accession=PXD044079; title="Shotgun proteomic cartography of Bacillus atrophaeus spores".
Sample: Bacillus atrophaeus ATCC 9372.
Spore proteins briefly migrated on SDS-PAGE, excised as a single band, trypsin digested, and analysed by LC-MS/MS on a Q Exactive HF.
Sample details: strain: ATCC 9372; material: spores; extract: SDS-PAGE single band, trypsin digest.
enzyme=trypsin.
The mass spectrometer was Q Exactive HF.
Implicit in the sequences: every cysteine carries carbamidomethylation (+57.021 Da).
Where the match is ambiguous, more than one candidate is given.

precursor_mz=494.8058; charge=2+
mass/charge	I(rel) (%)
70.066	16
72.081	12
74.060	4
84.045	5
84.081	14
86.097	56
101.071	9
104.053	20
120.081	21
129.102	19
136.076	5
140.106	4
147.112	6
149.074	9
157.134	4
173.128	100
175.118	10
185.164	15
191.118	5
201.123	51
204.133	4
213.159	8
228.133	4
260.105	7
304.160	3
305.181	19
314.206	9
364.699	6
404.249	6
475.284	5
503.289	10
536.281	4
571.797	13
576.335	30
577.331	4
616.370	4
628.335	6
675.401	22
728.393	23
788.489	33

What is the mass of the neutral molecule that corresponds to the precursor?
The neutral mass is 987.597 Da, from (m/z − 1.00728) × 2.

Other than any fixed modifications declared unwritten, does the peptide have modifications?
No.

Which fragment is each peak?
[(173.128, "a2"), (86.097, "imm L/I"), (201.123, "b2"), (788.489, "y8"), (576.335, "y6"), (675.401, "y7"), (305.181, "y3"), (129.102, "y1-H2O"), (185.164, "int(VI-CO)"), (84.081, "imm K-NH3"), (72.081, "imm V"), (314.206, "b3"), (213.159, "int(VI)"), (147.112, "y1"), (404.249, "y4"), (475.284, "y5"), (204.133, "y2"), (74.060, "a1")]

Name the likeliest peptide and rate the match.
TVIVTAVTGK, 99%

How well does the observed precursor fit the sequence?
The calculated m/z is 494.8055, so the error is +0.6 ppm.

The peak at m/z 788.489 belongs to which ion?
The ion at m/z 788.489 is y8, corresponding to the last 8 residues (IVTAVTGK), charge 1+.

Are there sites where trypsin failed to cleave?
Missed cleavages: none.